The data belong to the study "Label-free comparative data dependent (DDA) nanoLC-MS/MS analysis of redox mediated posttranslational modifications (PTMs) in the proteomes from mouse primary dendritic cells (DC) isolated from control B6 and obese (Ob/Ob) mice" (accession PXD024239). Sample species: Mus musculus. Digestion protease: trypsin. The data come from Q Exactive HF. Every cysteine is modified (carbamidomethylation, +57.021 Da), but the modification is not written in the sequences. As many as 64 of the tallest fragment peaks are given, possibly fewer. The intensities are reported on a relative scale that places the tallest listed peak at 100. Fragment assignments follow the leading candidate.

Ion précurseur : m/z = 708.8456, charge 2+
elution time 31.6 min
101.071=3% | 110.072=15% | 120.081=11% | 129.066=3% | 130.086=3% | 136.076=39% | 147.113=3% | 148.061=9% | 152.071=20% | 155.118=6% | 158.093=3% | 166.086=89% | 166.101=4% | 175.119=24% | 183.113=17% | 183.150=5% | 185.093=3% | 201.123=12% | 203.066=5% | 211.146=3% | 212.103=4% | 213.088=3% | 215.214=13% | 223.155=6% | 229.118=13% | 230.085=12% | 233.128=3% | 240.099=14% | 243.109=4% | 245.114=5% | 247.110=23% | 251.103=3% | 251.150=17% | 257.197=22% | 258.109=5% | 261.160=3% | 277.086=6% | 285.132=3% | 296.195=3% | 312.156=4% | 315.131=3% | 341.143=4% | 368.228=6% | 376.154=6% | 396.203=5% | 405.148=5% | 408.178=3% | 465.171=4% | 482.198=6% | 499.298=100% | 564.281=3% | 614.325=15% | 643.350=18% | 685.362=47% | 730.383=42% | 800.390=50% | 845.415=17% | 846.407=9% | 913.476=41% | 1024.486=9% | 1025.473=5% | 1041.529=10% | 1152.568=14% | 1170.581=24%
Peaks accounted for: 101.071 is imm Q | 158.093 is y(1)-NH3 | 175.119 is y(1) | 183.113 is b(2)-CH4SO | 183.150 is internal PL-CO | 201.123 is internal LD-CO | 211.146 is internal PL | 212.103 is internal GGP | 229.118 is internal LD | 240.099 is internal EQ-H2O | 247.110 is b(2) | 258.109 is internal EQ | 277.086 is internal M[Oxidation]E | 312.156 is b(3)-CH4SO | 368.228 is y(3)-NH3 | 376.154 is b(3) | 499.298 is y(5) | 614.325 is y(6) | 685.362 is y(7) | 800.390 is y(8) | 913.476 is y(9) | 1041.529 is y(10) | 1152.568 is y(11)-H2O | 1170.581 is y(11)
Sequences that fit:
* VM[Oxidation]EQLDADGGPLR [0.99]
Mods: oxidation on M2
Formula: C58H97N17O22S
Error: +3.6 ppm
Matched intensity: 50%
Backbone bonds with an ion: 8 of 12
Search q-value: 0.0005
Observed mass: 1415.677 Da
Order not fixed by the main ion series: V1-M2, G9-L12